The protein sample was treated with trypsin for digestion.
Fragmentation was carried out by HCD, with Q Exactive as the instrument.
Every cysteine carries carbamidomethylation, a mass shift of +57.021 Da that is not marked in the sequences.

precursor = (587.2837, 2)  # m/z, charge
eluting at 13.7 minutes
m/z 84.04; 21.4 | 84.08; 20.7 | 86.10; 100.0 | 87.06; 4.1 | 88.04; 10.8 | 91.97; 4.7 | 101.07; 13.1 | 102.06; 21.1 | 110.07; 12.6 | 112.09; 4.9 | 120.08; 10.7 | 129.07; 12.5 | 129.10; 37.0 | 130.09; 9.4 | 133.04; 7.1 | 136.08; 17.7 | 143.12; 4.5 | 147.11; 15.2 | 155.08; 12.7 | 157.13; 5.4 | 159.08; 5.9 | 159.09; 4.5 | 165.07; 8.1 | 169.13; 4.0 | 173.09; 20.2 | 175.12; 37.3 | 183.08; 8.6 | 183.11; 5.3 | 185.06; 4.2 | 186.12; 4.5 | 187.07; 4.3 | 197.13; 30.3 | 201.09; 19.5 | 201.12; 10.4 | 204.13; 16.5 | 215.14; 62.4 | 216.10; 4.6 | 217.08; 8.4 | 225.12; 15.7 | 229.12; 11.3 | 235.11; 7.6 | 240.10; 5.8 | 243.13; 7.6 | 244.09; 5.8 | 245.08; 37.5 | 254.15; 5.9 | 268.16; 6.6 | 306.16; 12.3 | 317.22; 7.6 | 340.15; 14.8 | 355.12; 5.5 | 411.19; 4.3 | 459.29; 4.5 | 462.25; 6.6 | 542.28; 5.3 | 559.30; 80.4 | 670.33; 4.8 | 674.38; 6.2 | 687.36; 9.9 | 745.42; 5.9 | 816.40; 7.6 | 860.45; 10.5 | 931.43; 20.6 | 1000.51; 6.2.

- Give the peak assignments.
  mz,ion
84.04,imm E-H2O
86.10,imm L/I
88.04,imm D
101.07,imm Q
102.06,a1+
112.09,imm R-NH3
155.08,int(PG)
175.12,y1+
201.12,int(ID-CO)
215.14,a2+
217.08,int(DE-CO)
225.12,b2-H2O+
229.12,int(ID)
243.13,b2+
245.08,int(DE)
254.15,int(PGV)
306.16,y2+
340.15,b3-H2O+
462.25,y4+
542.28,y5-NH3+
559.30,y5+
670.33,y6-NH3+
687.36,y6+
816.40,y7+
931.43,y8+

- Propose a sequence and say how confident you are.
  EIDEQPGVMR, 99%